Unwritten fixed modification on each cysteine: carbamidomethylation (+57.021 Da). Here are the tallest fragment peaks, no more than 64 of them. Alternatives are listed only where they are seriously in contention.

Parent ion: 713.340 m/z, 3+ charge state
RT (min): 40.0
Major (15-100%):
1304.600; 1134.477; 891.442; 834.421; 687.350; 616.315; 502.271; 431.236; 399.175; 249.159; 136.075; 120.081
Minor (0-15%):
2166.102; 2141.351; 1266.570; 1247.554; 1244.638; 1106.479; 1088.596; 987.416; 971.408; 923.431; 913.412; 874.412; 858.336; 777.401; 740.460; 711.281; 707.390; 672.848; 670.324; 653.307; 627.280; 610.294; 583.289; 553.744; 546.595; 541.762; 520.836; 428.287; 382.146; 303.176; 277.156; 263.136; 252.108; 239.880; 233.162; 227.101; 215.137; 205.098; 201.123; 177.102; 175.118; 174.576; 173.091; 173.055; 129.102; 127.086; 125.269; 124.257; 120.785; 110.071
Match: YINTNHEDFIGFANAQQR
Assignment confidence: 0.99
PTMs: none
Chemical formula: C94H136N28O30
Calculated monoisotopic mass: 2136.9977 Da
Measured neutral mass: 2136.998 Da
What each peak is: 891.442 [y8+] | 687.350 [y6+] | 616.315 [y5+] | 1134.477 [b9+] | 136.075 [imm(Y)] | 120.081 [imm(F)] | 249.159 [a2+] | 1304.600 [b11+] | 834.421 [y7+] | 502.271 [y4+] | 431.236 [y3+] | 987.416 [b8+] | 175.118 [y1+] | 874.412 [y15++] | 252.108 [internal NH] | 303.176 [y2+] | 670.324 [y6-NH3+] | 1247.554 [b10+] | 177.102 [internal GF-CO] | 110.071 [imm(H)] | 277.156 [b2+] | 205.098 [internal GF]

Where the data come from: Origin (species): Homo sapiens. MS/MS fragmentation: HCD.